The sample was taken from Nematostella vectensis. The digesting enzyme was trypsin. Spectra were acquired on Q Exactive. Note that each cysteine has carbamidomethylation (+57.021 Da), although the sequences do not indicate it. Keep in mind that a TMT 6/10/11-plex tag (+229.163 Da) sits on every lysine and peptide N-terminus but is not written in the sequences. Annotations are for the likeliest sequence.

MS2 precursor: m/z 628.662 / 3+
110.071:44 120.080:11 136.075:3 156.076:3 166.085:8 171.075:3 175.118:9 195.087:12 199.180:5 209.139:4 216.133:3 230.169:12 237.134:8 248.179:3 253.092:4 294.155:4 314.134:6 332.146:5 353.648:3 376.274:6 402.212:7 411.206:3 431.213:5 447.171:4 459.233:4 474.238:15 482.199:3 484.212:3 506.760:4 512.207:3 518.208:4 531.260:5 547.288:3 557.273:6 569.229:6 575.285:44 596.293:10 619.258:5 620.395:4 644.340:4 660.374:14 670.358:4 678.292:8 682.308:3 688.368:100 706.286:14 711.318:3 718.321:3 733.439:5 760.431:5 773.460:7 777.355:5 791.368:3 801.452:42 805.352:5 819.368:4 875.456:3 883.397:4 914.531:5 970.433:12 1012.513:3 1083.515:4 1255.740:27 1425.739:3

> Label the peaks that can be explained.
* 166.085 = y1 +F
* 402.212 = y3 +HV
* 459.233 = y4 +G
* 596.293 = y5 +H
* 711.318 = y6 +D
* 883.397 = y8 +TA
* 970.433 = y9 +S
* 1083.515 = y10 +I
* 474.238 = b2 +ED
* 575.285 = b3 +T
* 688.368 = b4 +L
* 801.452 = b5 +I
* 914.531 = b6 +I
* 1425.739 = b11
* 557.273 = b3-H2O
* 670.358 = b4-H2O
* 547.288 = a3
* 660.374 = a4
* 773.460 = a5
* 195.087 = internal-HG
* 209.139 = internal-HV-CO
* 237.134 = internal-HV
* 253.092 = internal-DH
* 294.155 = internal-GHV
* 332.146 = internal-HGH
* 431.213 = internal-HGHV
* 447.171 = internal-DHGH
* 110.071 = Imm-H
* 120.080 = Imm-F
* 230.169 = tag ion

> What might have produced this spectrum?
EDTLIISTADHGHVF, 99%

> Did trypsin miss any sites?
Missed sites: 0.

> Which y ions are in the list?
y1, y3, y4, y5, y6, y8, y9 and y10.

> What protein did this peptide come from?
alkaline phosphatase (NEMVEDRAFT_v1g162264, A7RSL3), residues 377 to 391.